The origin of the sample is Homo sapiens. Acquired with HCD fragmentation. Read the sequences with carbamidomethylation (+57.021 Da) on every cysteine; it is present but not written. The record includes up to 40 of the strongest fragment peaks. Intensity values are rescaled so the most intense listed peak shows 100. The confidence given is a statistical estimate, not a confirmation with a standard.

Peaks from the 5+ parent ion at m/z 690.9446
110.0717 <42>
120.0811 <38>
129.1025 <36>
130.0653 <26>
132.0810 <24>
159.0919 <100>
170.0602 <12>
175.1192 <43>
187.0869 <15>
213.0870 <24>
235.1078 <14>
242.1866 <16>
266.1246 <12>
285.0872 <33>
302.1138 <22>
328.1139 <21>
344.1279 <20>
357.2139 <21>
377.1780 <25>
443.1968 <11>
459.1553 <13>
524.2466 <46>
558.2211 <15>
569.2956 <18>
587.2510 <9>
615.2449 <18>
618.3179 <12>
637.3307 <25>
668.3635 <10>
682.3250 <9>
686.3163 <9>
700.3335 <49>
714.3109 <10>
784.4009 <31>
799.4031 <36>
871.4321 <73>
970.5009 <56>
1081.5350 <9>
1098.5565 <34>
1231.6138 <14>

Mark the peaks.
{"y(1) +R": 175.1192, "y(3) +SD": 377.1780, "y(4) +F": 524.2466, "y(5) +L": 637.3307, "y(6) +F": 784.4009, "y(7) +S": 871.4321, "y(8) +V": 970.5009, "y(9) +Q": 1098.5565, "y(10)++ +H": 618.3179, "b(2) +LK": 242.1866, "b(3) +D": 357.2139, "b(5) +PD": 569.2956, "b(6) +M": 700.3335, "b(7) +V": 799.4031, "y(9)-NH3": 1081.5350, "b(6)-H2O": 682.3250, "int DP": 213.0870, "int SF": 235.1078, "int HQ": 266.1246, "int WD": 302.1138, "int DPD": 328.1139, "int PDM": 344.1279, "int PDMV": 443.1968, "int DPDM": 459.1553, "imm. H": 110.0717, "imm. F": 120.0811, "imm. W": 159.0919}

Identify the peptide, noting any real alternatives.
LKDPDMVWDFWSLRPESLHQVSFLFSDR
Confidence: 99%
Other candidates: -